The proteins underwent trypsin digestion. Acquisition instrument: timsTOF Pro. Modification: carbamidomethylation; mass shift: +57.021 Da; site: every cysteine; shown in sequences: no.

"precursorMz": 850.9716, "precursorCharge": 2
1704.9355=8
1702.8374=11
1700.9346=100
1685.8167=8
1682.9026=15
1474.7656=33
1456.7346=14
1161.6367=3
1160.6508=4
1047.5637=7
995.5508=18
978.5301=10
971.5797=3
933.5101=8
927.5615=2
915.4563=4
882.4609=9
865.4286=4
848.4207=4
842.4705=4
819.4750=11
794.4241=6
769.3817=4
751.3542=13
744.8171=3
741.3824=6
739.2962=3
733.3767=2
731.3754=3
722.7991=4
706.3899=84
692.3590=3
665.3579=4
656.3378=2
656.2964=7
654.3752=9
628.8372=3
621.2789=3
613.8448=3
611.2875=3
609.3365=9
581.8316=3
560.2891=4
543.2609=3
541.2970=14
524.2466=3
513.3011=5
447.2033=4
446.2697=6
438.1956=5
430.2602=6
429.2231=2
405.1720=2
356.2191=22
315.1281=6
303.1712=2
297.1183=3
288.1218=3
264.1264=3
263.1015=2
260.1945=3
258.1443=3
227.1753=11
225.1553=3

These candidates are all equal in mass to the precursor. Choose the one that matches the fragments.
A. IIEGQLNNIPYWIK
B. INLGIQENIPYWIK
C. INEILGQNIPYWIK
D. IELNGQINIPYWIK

Pick A, IIEGQLNNIPYWIK. Matched b and y fragment ions: 16 for A, 9 for B, 9 for C and 10 for D.

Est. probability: 99%
Matched peaks: 227.1753: b(2); 260.1945: y(2); 297.1183: internal EGQ-H2O; 315.1281: internal EGQ; 356.2191: b(3); 446.2697: y(3); 447.2033: internal PYW; 513.3011: a(5); 541.2970: b(5); 560.2891: internal IPYW; 609.3365: y(4); 654.3752: b(6); 706.3899: y(5); 794.4241: y(13)++; 819.4750: y(6); 842.4705: prec-NH3++; 865.4286: b(8)-NH3; 882.4609: b(8); 933.5101: y(7); 978.5301: b(9)-NH3; 995.5508: b(9); 1047.5637: y(8); 1160.6508: y(9); 1456.7346: y(12)-H2O; 1474.7656: y(12); 1700.9346: prec